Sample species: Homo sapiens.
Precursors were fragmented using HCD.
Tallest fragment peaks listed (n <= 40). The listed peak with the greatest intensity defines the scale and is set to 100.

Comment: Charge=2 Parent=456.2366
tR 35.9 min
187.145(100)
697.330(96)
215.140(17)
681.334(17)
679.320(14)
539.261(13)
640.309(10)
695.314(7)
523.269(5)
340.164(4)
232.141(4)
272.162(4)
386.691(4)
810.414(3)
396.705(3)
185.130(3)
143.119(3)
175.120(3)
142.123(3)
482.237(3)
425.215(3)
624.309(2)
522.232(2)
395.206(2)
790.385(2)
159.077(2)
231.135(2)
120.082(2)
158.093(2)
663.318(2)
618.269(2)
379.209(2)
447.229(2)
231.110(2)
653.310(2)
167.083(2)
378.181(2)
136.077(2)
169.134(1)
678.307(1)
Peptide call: TIGTGSYGR (prob. 99%)
PTMs: none
Error: +8.6 ppm
Intensity explained: 81%
Assignments: 187.145 is a2, 697.330 is y7, 215.140 is b2, 679.320 is y7-H2O, 539.261 is y5, 640.309 is y6, 340.164 is y7-H2O^2, 232.141 is y2, 272.162 is b3, 810.414 is y8, 396.705 is y8-H2O^2, 175.120 is y1, 482.237 is y4, 522.232 is y5-NH3, 395.206 is y3, 159.077 is int GT, 158.093 is y1-NH3, 447.229 is precursor-H2O^2, 378.181 is y3-NH3, 136.077 is Y immonium